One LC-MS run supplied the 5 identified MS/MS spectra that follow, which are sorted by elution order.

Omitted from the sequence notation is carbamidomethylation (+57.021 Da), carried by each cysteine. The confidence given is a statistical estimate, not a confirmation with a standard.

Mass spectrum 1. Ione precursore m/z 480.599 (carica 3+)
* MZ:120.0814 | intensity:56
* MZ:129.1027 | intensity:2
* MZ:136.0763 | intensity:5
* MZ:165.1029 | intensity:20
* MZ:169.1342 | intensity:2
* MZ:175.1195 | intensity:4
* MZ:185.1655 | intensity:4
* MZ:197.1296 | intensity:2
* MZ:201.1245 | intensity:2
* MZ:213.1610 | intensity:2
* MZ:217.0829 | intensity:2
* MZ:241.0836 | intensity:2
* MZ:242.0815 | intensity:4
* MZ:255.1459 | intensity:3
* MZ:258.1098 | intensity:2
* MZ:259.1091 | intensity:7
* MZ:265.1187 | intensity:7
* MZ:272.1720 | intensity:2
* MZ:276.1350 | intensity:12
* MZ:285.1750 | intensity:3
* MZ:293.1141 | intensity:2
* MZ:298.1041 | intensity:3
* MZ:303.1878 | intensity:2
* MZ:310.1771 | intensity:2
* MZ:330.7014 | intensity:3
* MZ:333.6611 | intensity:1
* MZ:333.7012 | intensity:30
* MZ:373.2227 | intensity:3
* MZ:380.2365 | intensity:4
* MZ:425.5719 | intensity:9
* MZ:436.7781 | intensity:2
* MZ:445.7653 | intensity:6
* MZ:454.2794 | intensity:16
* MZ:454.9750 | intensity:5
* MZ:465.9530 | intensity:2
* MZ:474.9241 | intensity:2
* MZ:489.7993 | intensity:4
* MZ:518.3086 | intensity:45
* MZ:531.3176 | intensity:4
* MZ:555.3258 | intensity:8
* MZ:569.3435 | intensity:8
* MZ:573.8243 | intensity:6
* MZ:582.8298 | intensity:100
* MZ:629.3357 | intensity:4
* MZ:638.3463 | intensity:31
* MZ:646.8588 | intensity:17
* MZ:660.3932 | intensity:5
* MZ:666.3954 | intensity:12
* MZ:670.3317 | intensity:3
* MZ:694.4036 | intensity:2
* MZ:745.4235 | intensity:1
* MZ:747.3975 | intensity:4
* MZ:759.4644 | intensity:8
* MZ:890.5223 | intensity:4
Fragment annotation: 175.1195 y(1), 272.1720 y(2), 555.3258 y(5), 454.2794 y(8)(2+), 489.7993 y(9)(2+), 518.3086 y(10)(2+), 582.8298 y(11)(2+), 646.8588 y(12)(2+), 276.1350 b(2), 255.1459 y(2)-NH3, 694.4036 y(6)-NH3, 890.5223 y(8)-NH3, 445.7653 y(8)-NH3(2+), 573.8243 y(11)-H2O(2+), 638.3463 y(12)-NH3(2+), 259.1091 b(2)-NH3, 474.9241 precursor-NH3(3+), 169.1342 int PV-CO, 197.1296 int PV, 258.1098 int QE, 120.0814 imm(F)
Possible peptides:
- FQEGAPVRPVSPR [99%]

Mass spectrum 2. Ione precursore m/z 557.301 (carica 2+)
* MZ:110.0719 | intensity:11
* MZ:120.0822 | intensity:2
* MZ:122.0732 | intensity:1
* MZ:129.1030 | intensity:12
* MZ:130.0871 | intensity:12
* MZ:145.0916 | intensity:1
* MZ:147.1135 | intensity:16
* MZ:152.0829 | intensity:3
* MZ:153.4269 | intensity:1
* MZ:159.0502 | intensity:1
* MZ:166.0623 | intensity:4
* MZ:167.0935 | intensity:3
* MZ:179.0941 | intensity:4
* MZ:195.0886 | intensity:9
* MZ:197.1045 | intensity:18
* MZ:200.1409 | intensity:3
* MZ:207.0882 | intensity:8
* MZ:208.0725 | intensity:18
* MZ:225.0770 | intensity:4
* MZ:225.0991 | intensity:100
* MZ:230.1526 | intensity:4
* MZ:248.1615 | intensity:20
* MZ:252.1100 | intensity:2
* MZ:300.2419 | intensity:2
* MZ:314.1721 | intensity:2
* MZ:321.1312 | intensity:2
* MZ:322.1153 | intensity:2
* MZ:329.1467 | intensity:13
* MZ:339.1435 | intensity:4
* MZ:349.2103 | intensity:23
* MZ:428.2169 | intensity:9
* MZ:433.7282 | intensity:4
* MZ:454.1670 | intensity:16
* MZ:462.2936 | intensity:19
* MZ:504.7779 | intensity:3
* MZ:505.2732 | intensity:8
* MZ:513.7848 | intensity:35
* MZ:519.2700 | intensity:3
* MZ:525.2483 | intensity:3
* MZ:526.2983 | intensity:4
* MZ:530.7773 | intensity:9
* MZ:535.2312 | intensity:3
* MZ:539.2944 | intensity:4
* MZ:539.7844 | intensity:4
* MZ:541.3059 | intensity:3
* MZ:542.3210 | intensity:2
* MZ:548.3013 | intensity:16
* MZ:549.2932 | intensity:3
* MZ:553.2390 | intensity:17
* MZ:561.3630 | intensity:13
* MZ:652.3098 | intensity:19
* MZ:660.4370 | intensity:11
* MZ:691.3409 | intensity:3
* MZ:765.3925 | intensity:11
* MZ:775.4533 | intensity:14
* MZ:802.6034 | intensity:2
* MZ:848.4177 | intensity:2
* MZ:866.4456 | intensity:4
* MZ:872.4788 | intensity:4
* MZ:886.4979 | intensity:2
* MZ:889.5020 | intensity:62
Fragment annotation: 147.1135 y(1), 248.1615 y(2), 349.2103 y(3), 462.2936 y(4), 561.3630 y(5), 660.4370 y(6), 775.4533 y(7), 889.5020 y(8), 513.7848 y(9)(2+), 225.0991 b(2), 339.1435 b(3), 454.1670 b(4), 553.2390 b(5), 652.3098 b(6), 765.3925 b(7), 866.4456 b(8), 433.7282 b(8)(2+), 129.1030 y(1)-H2O, 130.0871 y(1)-NH3, 230.1526 y(2)-H2O, 872.4788 y(8)-NH3, 504.7779 y(9)-H2O(2+), 505.2732 y(9)-NH3(2+), 207.0882 b(2)-H2O, 321.1312 b(3)-H2O, 322.1153 b(3)-NH3, 535.2312 b(5)-H2O, 197.1045 a(2), 548.3013 precursor-H2O(2+), 252.1100 int HN, 314.1721 int DVV, 329.1467 int NDV, 428.2169 int NDVV, 110.0719 imm(H)
Possible peptides:
- SHNDVVLTTK [99%]

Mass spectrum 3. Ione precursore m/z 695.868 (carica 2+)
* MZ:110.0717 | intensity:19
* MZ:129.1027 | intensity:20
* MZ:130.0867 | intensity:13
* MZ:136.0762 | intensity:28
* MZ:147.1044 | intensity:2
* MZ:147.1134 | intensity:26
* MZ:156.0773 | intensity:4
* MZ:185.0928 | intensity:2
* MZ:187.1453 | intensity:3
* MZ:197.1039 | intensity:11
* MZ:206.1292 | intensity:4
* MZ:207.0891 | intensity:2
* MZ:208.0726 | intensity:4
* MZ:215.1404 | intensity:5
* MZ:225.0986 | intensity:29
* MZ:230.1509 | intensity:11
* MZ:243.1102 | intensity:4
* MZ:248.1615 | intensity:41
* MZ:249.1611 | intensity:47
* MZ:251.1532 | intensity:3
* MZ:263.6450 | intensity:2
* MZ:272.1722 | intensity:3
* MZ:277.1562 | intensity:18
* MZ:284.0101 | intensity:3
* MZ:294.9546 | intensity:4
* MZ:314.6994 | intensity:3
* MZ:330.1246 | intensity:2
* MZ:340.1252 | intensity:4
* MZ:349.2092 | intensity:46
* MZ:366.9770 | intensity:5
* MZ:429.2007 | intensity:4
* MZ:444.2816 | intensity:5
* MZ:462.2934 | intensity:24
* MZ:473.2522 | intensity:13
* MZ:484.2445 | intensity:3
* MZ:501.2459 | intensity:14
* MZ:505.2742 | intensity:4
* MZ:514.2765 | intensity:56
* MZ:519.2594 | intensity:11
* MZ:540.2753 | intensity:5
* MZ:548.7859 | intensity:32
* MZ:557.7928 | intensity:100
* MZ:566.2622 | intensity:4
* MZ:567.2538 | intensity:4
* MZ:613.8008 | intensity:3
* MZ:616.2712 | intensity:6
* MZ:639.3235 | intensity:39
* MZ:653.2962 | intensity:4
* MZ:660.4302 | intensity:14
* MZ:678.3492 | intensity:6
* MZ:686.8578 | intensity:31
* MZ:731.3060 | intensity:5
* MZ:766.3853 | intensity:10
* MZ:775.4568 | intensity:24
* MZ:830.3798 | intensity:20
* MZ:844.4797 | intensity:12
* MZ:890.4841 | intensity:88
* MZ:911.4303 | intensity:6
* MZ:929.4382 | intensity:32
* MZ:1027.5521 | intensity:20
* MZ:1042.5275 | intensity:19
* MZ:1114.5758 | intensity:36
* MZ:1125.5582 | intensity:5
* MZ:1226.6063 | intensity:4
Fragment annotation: 147.1134 y(1), 248.1615 y(2), 349.2092 y(3), 462.2934 y(4), 660.4302 y(6), 775.4568 y(7), 890.4841 y(8), 1027.5521 y(9), 514.2765 y(9)(2+), 1114.5758 y(10), 557.7928 y(10)(2+), 639.3235 y(11)(2+), 277.1562 b(2), 501.2459 b(4), 616.2712 b(5), 731.3060 b(6), 929.4382 b(8), 1042.5275 b(9), 129.1027 y(1)-H2O, 130.0867 y(1)-NH3, 230.1509 y(2)-H2O, 444.2816 y(4)-H2O, 505.2742 y(9)-H2O(2+), 548.7859 y(10)-H2O(2+), 911.4303 b(8)-H2O, 1125.5582 b(10)-H2O, 1226.6063 b(11)-H2O, 249.1611 a(2), 473.2522 a(4), 686.8578 precursor-H2O(2+), 187.1453 int LT-CO, 197.1039 int SH-CO, 207.0891 int SH-H2O, 215.1404 int LT, 225.0986 int SH, 340.1252 int SHN[Deamidated], 429.2007 int N[Deamidated]DVV, 110.0717 imm(H), 136.0762 imm(Y)
Possible peptides:
- LYSHN[Deamidated]DVVLTTK [99%]

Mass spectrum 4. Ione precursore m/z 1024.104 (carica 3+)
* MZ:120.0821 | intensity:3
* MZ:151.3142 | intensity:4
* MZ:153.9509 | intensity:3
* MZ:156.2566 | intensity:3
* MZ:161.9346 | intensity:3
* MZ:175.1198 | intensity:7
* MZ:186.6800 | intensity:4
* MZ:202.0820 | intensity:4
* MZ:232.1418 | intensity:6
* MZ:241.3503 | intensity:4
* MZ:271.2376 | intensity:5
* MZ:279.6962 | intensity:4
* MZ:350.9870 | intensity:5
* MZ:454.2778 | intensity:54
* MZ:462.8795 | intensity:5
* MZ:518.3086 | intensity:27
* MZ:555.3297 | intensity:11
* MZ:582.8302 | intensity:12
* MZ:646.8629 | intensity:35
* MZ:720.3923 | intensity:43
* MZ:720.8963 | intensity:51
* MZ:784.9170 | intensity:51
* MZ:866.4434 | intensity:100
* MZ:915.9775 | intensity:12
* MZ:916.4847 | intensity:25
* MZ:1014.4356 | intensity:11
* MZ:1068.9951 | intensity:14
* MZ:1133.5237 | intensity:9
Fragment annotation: 175.1198 y(1), 555.3297 y(5), 454.2778 y(8)(2+), 518.3086 y(10)(2+), 582.8302 y(11)(2+), 646.8629 y(12)(2+), 720.3923 y(13)(2+), 784.9170 y(14)(2+), 866.4434 y(15)(2+), 915.9775 y(16)(2+), 202.0820 int NS, 120.0821 imm(F), 720.8963 y(13)(2+) 13C, 916.4847 y(16)(2+) 13C
Possible peptides:
- [Acetyl]-SNSDDEECTCVYEFQEGAPVRPVSPR [90%]

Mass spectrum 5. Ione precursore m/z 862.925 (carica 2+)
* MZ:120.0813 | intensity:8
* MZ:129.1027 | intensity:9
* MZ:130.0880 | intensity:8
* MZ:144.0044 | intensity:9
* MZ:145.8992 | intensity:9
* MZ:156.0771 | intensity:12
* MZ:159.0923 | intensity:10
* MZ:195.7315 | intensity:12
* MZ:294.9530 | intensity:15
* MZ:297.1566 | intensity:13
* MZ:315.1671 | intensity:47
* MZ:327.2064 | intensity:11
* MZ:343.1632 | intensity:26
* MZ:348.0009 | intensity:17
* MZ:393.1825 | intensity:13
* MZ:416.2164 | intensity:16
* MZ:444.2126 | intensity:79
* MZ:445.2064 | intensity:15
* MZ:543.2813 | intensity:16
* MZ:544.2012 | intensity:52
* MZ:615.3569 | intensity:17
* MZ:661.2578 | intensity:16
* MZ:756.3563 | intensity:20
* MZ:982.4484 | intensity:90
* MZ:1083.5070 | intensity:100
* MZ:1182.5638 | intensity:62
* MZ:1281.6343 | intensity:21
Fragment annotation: 156.0771 y(1), 544.2012 y(5), 756.3563 y(7), 982.4484 y(9), 1083.5070 y(10), 1182.5638 y(11), 1281.6343 y(12), 315.1671 b(3), 444.2126 b(4), 543.2813 b(5), 297.1566 b(3)-H2O, 416.2164 a(4)
Possible peptides:
- NSLEVVTPEVLGESDH [99%]

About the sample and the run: Species: Homo sapiens. MS2 fragmentation method: HCD.